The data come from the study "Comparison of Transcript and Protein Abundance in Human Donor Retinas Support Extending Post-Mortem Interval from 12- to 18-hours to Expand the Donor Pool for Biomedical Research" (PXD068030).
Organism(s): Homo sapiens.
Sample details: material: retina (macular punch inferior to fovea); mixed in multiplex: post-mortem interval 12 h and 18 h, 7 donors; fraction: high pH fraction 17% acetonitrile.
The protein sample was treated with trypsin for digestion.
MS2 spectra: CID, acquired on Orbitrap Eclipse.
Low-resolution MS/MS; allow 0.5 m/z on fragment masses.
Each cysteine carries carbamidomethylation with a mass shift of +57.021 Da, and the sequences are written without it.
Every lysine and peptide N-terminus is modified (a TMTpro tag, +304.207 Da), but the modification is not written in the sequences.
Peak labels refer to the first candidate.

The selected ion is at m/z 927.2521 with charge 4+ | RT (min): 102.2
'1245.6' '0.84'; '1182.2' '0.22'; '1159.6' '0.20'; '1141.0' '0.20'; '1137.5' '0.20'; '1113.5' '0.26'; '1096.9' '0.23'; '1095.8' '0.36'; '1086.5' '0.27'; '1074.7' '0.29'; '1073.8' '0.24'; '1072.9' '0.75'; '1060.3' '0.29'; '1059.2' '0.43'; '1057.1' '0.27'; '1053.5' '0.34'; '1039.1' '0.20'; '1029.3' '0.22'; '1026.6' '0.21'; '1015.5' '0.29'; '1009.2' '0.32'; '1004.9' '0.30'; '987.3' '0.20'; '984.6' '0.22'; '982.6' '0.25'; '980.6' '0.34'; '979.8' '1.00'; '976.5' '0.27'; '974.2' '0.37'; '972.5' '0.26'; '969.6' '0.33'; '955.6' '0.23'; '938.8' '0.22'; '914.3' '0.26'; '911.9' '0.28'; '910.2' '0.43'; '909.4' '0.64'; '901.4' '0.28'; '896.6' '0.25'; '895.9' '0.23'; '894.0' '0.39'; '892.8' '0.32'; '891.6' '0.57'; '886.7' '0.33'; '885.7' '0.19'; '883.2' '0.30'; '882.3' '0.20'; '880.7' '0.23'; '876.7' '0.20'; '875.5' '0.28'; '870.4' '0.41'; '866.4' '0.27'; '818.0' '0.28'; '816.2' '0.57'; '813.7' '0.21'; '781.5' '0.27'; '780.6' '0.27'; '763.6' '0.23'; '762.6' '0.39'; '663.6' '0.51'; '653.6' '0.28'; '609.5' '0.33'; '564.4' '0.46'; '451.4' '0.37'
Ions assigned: 451.4 [y1+]; 564.4 [y2+]; 663.6 [y3+]; 762.6 [y4+]; 763.6 [y4+ 13C]; 974.2 [y16++]; 976.5 [b7+]; 979.8 [b16++]; 1039.1 [y17++]; 1072.9 [b18++]; 1137.5 [b19++]; 1245.6 [b21++]
Proposed peptides: {"ASSEAPEELIVEAEVVDAEESPSATVVVIK": "90%"}
Modifications: only the fixed ones
Calculated mass: 3704.9745 Da
Precursor error: +1.3 ppm
Matched intensity: 27%
Backbone bonds with an ion: 11 of 29
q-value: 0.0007
From protein: Protein MGARP (MGARP, Q8TDB4)
Measured neutral mass: 3704.979 Da
Order taken from the database: A1-E7, E8-A13, D17-A18, E20-S21, P22-V26